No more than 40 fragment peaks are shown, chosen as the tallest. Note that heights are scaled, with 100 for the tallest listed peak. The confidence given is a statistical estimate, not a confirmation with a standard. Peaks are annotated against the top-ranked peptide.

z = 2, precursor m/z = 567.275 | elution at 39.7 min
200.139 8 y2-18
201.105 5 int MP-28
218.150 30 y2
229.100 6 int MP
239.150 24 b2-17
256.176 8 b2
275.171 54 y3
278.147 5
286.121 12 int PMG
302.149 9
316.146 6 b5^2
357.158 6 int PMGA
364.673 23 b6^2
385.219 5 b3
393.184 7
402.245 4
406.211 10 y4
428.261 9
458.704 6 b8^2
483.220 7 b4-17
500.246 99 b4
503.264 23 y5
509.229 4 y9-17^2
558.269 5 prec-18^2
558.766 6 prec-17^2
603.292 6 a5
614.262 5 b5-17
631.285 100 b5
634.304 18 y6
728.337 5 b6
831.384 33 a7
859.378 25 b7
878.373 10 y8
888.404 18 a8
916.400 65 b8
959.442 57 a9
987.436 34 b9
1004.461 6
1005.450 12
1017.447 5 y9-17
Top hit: VREDMPMGAK (0.99)
Molecular formula: C46H80N14O15S2
Taxon: Ruegeria pomeroyi
Precursor neutral mass: 1132.535 Da
Residues the ladder does not order: V1-R2

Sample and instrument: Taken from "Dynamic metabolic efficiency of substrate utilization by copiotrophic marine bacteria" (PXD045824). The study's record names Alteromonas macleodii and Ruegeria pomeroyi DSS-3. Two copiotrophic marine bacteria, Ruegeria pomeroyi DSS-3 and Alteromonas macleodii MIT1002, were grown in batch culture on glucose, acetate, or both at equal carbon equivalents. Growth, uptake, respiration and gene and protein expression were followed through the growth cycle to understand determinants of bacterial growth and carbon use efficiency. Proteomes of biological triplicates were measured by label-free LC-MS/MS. Sample conditions: strain: DSS-3; material: cells; medium: glucose + acetate. Digest: trypsin. MS instrument: Orbitrap Fusion.